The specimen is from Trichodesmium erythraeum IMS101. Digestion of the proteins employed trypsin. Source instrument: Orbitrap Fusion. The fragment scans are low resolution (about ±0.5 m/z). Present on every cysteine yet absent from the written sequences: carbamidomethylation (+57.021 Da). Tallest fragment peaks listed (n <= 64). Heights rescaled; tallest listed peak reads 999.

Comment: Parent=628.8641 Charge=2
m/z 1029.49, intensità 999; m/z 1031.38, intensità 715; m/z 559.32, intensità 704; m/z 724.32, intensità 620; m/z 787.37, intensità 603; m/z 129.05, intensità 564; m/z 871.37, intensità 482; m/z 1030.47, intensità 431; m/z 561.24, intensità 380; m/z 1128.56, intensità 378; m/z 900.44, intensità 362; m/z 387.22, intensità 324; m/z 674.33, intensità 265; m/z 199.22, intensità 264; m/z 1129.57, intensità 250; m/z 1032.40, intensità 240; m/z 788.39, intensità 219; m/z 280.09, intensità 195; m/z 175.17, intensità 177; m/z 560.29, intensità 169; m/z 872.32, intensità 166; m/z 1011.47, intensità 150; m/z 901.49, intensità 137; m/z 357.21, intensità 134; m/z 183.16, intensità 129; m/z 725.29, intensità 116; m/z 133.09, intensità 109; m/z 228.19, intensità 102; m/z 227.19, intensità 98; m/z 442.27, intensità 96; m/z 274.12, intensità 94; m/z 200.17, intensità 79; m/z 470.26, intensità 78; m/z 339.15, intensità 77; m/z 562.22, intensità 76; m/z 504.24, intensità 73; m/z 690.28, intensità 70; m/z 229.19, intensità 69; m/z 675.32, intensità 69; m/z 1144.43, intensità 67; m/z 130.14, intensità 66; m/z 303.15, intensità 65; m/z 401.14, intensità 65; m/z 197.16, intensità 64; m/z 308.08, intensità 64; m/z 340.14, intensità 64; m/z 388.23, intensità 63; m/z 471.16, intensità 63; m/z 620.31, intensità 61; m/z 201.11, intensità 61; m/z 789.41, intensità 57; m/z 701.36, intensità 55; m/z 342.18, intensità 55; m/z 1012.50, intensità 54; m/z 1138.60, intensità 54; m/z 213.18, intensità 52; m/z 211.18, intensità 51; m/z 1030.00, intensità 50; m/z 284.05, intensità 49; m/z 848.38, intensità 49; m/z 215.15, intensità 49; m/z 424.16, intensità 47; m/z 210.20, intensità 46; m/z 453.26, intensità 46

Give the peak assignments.
y1 (175.17); y2 (274.12); y3 (387.22); y5 (559.32); y5++ (280.09); y6 (674.33); y7 (787.37); y8 (900.44); y9 (1029.49); y10 (1128.56); b2 (228.19); b3 (357.21); b4 (470.26); y9-H2O (1011.47); b2-H2O (210.20); b2-NH3 (211.18); b3-H2O (339.15); b4-NH3 (453.26); a4 (442.27); y3 13C (388.23); y5 13C (560.29); y6 13C (675.32); y7 13C (788.39); y8 13C (901.49); y10 13C (1129.57)

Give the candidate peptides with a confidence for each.
  KVEILDGDIVR: 99%

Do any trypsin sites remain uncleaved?
1, namely after K1.

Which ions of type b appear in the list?
b2, b3 and b4.